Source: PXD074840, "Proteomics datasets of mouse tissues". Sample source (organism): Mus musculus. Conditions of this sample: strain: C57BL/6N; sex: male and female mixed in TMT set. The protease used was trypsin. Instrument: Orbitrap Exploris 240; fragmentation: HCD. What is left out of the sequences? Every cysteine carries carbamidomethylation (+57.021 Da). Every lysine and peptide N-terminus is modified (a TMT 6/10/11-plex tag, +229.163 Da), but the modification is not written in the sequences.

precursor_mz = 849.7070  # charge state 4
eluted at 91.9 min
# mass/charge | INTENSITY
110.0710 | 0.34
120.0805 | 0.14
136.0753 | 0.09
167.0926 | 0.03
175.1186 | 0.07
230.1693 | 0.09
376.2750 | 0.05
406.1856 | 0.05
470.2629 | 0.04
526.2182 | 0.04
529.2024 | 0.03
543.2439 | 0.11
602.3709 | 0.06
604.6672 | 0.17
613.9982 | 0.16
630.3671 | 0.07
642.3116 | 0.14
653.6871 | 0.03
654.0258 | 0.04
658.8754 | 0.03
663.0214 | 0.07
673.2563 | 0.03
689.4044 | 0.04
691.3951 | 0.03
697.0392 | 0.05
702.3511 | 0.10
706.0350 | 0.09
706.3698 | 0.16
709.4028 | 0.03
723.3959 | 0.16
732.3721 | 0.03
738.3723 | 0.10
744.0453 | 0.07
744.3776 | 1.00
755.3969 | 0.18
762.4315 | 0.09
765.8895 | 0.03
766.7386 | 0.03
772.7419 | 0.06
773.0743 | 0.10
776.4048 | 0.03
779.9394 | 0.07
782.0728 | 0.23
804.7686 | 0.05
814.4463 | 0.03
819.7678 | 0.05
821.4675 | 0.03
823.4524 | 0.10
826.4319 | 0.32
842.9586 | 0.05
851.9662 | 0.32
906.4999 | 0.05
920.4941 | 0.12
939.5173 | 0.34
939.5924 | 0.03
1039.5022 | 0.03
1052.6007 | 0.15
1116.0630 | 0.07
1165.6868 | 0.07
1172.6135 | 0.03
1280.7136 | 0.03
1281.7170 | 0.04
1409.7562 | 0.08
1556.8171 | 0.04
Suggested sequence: DIEDSIKGELSGHFEDLLLAIVHCAR (prob. 99%)
Modifications: only the fixed ones; Mass error: +0.8 ppm; Cleavages seen: 19 of 25; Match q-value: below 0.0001; From protein: Annexin A3 (Anxa3, O35639); Residues: 223-248; Neutral mass: 3394.799 Da
Labelled peaks: 744.38 -> b16+++; 110.07 -> immonium H; 939.52 -> y8; 826.43 -> y7; 851.97 -> b12++; 782.07 -> b17+++; 755.40 -> y6; 614.00 -> b13+++; 706.37 -> b15+++ isotope; 723.40 -> b9++; 1052.60 -> y9; 120.08 -> immonium F; 642.31 -> y5; 920.49 -> b13++; 543.24 -> y4; 823.45 -> b11++; 702.35 -> b4; 738.37 -> y6-NH3; 706.04 -> b15+++; 230.17 -> whole tag; 1409.76 -> y12; 779.94 -> b10++; 1116.06 -> b16++; 630.37 -> b7++; 663.02 -> b14+++; 175.12 -> y1; 1165.69 -> y10; 819.77 -> b18+++; 406.19 -> y3; 842.96 -> b12-H2O++; 1281.72 -> y11 isotope; 1556.82 -> y13; 470.26 -> y8++; 526.22 -> y4-NH3; 1280.71 -> y11; 814.45 -> b11-H2O++; 658.88 -> b8++; 1172.61 -> b17++; 529.20 -> internal HFED